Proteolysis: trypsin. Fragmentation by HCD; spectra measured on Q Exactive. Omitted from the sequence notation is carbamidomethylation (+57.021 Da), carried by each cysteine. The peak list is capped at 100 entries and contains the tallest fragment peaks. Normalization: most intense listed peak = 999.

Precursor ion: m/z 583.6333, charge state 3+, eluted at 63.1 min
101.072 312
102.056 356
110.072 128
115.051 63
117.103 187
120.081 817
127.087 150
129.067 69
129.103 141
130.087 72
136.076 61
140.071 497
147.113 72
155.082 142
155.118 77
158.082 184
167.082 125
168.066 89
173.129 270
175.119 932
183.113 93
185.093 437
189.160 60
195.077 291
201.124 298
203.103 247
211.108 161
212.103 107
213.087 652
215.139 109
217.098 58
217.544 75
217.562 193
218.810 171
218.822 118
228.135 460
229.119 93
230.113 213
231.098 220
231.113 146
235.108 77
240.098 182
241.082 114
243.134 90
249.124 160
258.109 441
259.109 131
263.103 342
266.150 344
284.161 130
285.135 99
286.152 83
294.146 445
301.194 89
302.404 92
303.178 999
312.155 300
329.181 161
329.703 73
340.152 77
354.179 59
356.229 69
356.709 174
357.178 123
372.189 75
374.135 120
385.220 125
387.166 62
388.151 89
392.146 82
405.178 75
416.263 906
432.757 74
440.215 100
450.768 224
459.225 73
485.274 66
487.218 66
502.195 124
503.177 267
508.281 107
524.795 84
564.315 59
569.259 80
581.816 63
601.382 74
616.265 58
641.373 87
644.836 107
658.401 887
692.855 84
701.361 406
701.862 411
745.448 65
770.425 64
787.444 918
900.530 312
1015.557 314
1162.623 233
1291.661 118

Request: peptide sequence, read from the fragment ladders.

For precursor m/z 583.6333 and charge 3+: neutral mass 1747.878 Da.

For the y series, read from the C-terminus and start from water plus a proton (19.018):
y1 175.119: +156.101 = R
y2 303.178: +128.059 = Q
y3 416.263: +113.085 = L/I
y? 658.401: +242.138 = perhaps E + L/I, or K + N (order unknown)
y? 787.444: +129.043 = E
y? 900.530: +113.086 = L/I
y? 1015.557: +115.027 = D
y? 1162.623: +147.066 = F
y? 1291.661: +129.038 = E
From the last y ion to the intact peptide (MH+): 457.22 = an unassigned stretch

These steps get as far as [457.22 Da]EFDLE[242.138 Da]LQR, leaving the gaps open. Any L could be I.

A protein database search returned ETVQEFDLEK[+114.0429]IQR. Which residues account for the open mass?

457.22 = ETVQ (calculated 457.217)
242.138 = K[+114.0429] (calculated 242.138)
Calculated mass 1747.874 Da; observed 1747.878 Da.

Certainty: 99%
Peak labels: imm(Q) at 101.07, a1 at 102.06, imm(F) at 120.08, internal TV-CO at 173.13, y1 at 175.12, internal TV-H2O at 183.11, internal TV at 201.12, a2 at 203.10, b2-H2O at 213.09, internal LE-CO at 215.14, internal VQ at 228.14, internal DL at 229.12, internal QE-CO at 230.11, b2 at 231.10, internal FD-CO at 235.11, internal QE-H2O at 240.10, internal LE at 243.13, internal QE at 258.11, internal FD at 263.10, y2-NH3 at 286.15, y2 at 303.18, b3-H2O at 312.16, internal TVQ at 329.18, y4++ at 329.70, internal EK[+114.0429]-H2O at 354.18, internal K[+114.0429]I at 356.23, internal VQE at 357.18, internal EK[+114.0429] at 372.19, internal EFD-H2O at 374.14, y5-H2O++ at 385.22, internal QEF-H2O at 387.17, internal EFD at 392.15, internal QEF at 405.18, y3 at 416.26, b4-H2O at 440.22, y6++ at 450.77, internal LEK[+114.0429] at 485.27, y7++ at 508.28, b5-H2O at 569.26, y8++ at 581.82, y4-NH3 at 641.37, y4 at 658.40, y10-H2O++ at 701.36, y10-H2O++ M+1 at 701.86, y5-NH3 at 770.43, y5 at 787.44, y6 at 900.53, y7 at 1015.56, y8 at 1162.62, y9 at 1291.66